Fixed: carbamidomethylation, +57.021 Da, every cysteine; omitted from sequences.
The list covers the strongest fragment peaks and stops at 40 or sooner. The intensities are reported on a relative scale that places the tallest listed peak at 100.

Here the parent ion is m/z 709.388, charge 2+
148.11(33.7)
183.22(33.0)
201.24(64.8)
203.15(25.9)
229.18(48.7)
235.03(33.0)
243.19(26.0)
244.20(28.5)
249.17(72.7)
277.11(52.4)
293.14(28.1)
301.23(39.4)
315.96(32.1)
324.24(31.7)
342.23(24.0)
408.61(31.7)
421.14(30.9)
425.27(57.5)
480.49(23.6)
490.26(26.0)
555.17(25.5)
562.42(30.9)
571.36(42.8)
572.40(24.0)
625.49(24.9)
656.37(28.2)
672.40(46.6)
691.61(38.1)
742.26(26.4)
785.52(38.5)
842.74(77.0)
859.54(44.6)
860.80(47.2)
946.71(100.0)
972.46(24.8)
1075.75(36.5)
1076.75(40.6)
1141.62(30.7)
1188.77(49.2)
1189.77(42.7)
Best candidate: LYEVAGLTPEVAR, probability 0.90
Modifications: none
Elemental formula: C64H104N16O20
Intensity explained: 18%
Bond coverage: 4 of 12
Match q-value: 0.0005
Protein: Ribonuclease Y (rny, Q9RRM6)
Location: 196-208
Taxon: Deinococcus radiodurans
Order not shown by the fragments: L1-Y2, E3-G6, P9-R13
Annotation:
148.11(33.7) unknown
183.22(33.0) unknown
201.24(64.8) unknown
203.15(25.9) unknown
229.18(48.7) unknown
235.03(33.0) unknown
243.19(26.0) unknown
244.20(28.5) unknown
249.17(72.7) a2
277.11(52.4) b2
293.14(28.1) unknown
301.23(39.4) unknown
315.96(32.1) unknown
324.24(31.7) unknown
342.23(24.0) unknown
408.61(31.7) unknown
421.14(30.9) unknown
425.27(57.5) unknown
480.49(23.6) unknown
490.26(26.0) unknown
555.17(25.5) unknown
562.42(30.9) unknown
571.36(42.8) y5
572.40(24.0) unknown
625.49(24.9) unknown
656.37(28.2) unknown
672.40(46.6) y6
691.61(38.1) unknown
742.26(26.4) unknown
785.52(38.5) y7
842.74(77.0) unknown
859.54(44.6) unknown
860.80(47.2) unknown
946.71(100.0) unknown
972.46(24.8) unknown
1075.75(36.5) unknown
1076.75(40.6) unknown
1141.62(30.7) y11
1188.77(49.2) unknown
1189.77(42.7) unknown

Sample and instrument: For digestion, trypsin was used. Fragment ions were generated by HCD. Low-resolution MS/MS; allow 0.5 m/z on fragment masses.